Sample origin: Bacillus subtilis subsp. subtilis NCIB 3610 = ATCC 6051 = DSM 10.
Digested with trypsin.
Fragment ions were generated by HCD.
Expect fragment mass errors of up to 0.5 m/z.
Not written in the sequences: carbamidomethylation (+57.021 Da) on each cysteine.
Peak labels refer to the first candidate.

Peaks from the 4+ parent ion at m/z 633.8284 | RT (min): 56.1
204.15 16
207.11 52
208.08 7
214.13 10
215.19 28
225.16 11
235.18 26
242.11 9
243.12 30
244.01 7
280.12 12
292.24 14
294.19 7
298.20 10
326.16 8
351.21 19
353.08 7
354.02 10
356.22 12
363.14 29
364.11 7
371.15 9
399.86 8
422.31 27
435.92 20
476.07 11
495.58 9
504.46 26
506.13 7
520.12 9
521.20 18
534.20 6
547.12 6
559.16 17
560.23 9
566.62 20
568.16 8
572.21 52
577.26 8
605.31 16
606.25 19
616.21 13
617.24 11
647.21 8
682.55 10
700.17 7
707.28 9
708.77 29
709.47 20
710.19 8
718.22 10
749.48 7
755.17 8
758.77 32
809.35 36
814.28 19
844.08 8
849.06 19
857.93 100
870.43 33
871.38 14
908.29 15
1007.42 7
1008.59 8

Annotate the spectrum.
y2 at 204.15 | y3 at 351.21 | y4 at 422.31 | y5(2+) at 280.12 | y8 at 870.43 | y8(2+) at 435.92 | y9 at 1007.42 | y9(2+) at 504.46 | y12(2+) at 708.77 | y13(2+) at 758.77 | y13(3+) at 506.13 | y14(2+) at 809.35 | y15(2+) at 857.93 | y15(3+) at 572.21 | y16(2+) at 908.29 | b2 at 235.18 | b3 at 363.14 | b5 at 605.31 | y13-18(2+) at 749.48 | a2 at 207.11 | a5 at 577.26 | b3 M+1 at 364.11 | y8 M+1 at 871.38

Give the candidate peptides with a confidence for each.
AYQLELTPTVFFDHPTIHAFGK (confidence 99%)